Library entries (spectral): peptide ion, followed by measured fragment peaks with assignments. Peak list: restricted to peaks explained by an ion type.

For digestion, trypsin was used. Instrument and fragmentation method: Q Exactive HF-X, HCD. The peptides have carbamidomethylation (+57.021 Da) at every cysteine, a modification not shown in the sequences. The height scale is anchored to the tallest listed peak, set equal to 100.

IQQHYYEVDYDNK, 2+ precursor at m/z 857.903
261.159 = 100 y2, 129.104 = 60 y1-H2O, 242.153 = 58 b2, 539.252 = 51 y4, 1045.462 = 46 y8, 1208.528 = 45 y9, 507.276 = 39 b4, 670.344 = 35 b5, 1345.588 = 35 y10, 728.816 = 33 y11-NH3++,
1176.549 = 32 b9, 654.282 = 31 y5, 962.449 = 27 b7, 728.327 = 27 y11-H2O++, 370.215 = 27 b3, 792.846 = 25 y12-NH3++, 147.115 = 25 y1, 376.188 = 25 y3, 1061.519 = 24 b8, 479.278 = 22 a4,
833.408 = 22 b6, 244.132 = 21 y2-NH3, 1454.641 = 21 b11, 673.299 = 20 y10++, 753.353 = 19 y6, 882.402 = 19 y7, 136.078 = 18 imm Y, 849.388 = 18 parent-NH3++, 225.126 = 13 b2-NH3, 792.349 = 13 y12-H2O++,
1473.647 = 12 y11, 110.073 = 12 imm H
Estimated confidence: secure